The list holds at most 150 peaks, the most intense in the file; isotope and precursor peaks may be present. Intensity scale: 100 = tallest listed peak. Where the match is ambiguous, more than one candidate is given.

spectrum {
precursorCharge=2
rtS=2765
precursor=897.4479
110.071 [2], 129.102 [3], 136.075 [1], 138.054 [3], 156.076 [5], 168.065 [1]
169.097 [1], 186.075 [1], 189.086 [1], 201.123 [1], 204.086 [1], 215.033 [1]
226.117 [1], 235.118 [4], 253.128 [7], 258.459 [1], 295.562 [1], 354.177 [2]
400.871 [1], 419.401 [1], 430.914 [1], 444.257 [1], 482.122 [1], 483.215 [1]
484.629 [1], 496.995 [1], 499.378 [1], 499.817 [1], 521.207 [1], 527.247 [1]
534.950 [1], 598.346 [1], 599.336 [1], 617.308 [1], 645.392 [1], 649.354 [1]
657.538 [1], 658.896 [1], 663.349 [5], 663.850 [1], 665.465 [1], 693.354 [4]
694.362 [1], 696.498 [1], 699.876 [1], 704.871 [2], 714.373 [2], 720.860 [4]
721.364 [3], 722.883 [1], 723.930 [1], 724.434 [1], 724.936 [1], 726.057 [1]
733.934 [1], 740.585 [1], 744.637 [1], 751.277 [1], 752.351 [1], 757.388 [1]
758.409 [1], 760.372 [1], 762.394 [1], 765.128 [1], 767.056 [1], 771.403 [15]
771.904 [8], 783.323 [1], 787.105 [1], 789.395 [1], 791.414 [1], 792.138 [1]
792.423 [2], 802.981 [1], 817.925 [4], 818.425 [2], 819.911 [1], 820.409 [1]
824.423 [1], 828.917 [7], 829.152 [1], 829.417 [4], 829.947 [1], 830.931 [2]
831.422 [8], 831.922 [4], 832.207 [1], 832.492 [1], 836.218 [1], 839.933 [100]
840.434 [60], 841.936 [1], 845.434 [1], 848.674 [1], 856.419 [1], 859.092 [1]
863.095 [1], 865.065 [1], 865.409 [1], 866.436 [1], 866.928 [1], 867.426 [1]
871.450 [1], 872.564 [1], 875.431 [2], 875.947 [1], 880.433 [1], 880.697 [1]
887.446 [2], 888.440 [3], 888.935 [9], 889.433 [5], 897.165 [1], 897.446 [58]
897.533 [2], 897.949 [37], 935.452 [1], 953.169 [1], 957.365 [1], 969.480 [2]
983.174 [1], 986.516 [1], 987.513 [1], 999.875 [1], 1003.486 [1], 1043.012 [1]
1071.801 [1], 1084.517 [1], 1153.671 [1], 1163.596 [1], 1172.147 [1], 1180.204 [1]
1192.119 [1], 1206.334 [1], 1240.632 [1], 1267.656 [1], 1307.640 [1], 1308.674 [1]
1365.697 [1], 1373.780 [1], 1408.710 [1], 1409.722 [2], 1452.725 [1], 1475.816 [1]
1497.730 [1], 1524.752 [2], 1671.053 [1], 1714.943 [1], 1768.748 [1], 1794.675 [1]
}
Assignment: DPANRRYEVPLETPH 0.99
Theoretical neutral mass: 1792.8856 Da
Error: -2.5 ppm
Cleavages seen: 10 of 14
Source protein: Lysosomal alpha-glucosidase (GAA, P10253)
Residues: 185-199
Measured neutral mass: 1792.881 Da
Order not fixed by the main ion series: A3-R5, Y7-E8, P10-L11
Identified fragments:
  156.076 y1
  253.128 y2
  354.177 y3
  483.215 y4
  693.354 y6
  792.423 y7
  1084.517 y9
  1240.632 y10
  791.414 y13++
  839.933 y14++
  720.860 b12++
  819.911 b14++
  235.118 y2-H2O
  830.931 y14-H2O++
  831.422 y14-NH3++
  1524.752 b13-NH3
  888.440 prec-H2O++
  888.935 prec-NH3++
  897.446 prec++
  169.097 int. PA
  110.071 H immonium
  136.075 Y immonium
  694.362 y6 isotope
  721.364 b12++ isotope
  820.409 b14++ isotope
  831.922 y14-NH3++ isotope
  840.434 y14++ isotope
  889.433 prec-NH3++ isotope
  897.949 prec++ isotope

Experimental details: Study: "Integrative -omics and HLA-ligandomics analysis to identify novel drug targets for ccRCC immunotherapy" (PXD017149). In terms of species, the sample is from Homo sapiens. Enzyme field: none; sample not digested. Mass spectrometer LTQ Orbitrap, fragmentation HCD.